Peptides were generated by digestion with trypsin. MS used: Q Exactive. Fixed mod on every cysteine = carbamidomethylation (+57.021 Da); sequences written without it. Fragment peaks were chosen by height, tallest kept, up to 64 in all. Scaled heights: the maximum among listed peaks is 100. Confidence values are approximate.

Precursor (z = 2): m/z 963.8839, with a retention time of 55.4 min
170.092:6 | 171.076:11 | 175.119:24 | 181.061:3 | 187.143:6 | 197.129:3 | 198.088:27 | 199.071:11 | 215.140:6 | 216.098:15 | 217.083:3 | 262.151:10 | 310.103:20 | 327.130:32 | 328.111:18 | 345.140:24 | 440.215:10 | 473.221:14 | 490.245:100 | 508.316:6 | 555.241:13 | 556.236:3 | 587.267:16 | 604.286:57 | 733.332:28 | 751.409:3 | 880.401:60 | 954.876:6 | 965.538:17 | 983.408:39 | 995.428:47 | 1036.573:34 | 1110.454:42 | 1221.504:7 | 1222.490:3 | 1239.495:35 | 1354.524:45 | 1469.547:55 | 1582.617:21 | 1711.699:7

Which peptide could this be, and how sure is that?
* QSELDDEDDFENPMSR (99%)

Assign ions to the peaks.
175.119 (y1+ +R); 262.151 (y2+ +S); 490.245 (y4+ +PM); 604.286 (y5+ +N); 733.332 (y6+ +E); 880.401 (y7+ +F); 995.428 (y8+ +D); 1110.454 (y9+ +D); 1239.495 (y10+ +E); 1354.524 (y11+ +D); 1469.547 (y12+ +D); 216.098 (b2+ +QS); 345.140 (b3+ +E); 473.221 (y4-NH3+); 587.267 (y5-NH3+); 198.088 (b2-H2O+); 199.071 (b2-NH3+); 327.130 (b3-H2O+); 328.111 (b3-NH3+); 440.215 (b4-H2O+); 555.241 (b5-H2O+); 954.876 (parent-H2O++); 217.083 (internal-SE)

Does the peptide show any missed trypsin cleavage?
None were missed.

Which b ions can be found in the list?
b2 and b3.

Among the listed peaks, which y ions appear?
y1, y2, y4, y5, y6, y7, y8, y9, y10, y11 and y12.

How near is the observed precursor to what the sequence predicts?
The error is -2.7 ppm relative to the theoretical m/z of 963.8865.